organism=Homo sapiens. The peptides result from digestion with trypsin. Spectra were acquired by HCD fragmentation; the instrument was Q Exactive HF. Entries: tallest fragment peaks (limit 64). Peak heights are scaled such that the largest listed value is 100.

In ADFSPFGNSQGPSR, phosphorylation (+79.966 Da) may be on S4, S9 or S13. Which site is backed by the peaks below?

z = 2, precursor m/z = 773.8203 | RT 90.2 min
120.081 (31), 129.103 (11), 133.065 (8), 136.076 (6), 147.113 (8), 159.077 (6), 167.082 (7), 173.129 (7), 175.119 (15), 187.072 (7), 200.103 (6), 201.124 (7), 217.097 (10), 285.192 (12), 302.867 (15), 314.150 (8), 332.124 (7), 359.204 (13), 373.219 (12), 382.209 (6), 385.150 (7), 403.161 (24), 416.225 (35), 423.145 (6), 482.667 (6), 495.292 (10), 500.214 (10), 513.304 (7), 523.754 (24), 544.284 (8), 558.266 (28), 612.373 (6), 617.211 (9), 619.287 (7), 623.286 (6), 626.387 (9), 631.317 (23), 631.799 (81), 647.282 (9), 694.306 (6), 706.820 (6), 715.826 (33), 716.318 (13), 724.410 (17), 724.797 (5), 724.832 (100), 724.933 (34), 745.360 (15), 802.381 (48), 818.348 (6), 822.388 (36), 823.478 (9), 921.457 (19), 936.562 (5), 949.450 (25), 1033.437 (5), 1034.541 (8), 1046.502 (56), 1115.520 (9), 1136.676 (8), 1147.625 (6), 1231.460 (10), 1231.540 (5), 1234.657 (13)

Modification at S4 explains y8 at 802.381, y9 at 949.450 and y10 at 1046.502; modification at S9 does not. S4 accounts for y4 at 416.225, y8 at 802.381 and y10 at 1046.502, which S13 cannot do. The site is S4: ADFS[+79.9663]PFGNSQGPSR.

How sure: confident
Identified fragments:
immonium F 120.081
a2 159.077
y1 175.119
b2 187.072
y3 359.204
b4-H3PO4 403.161
y4 416.225
b5-H3PO4 500.214
y10^2 523.754
y5 544.284
y11-H3PO4^2 558.266
y6 631.317
y12-H3PO4^2 631.799
b6-H3PO4 647.282
parent-H3PO4^2 724.832
y7 745.360
y8 802.381
b8-H3PO4 818.348
y9 949.450
b10-H3PO4 1033.437
y10 1046.502
y11-H3PO4 1115.520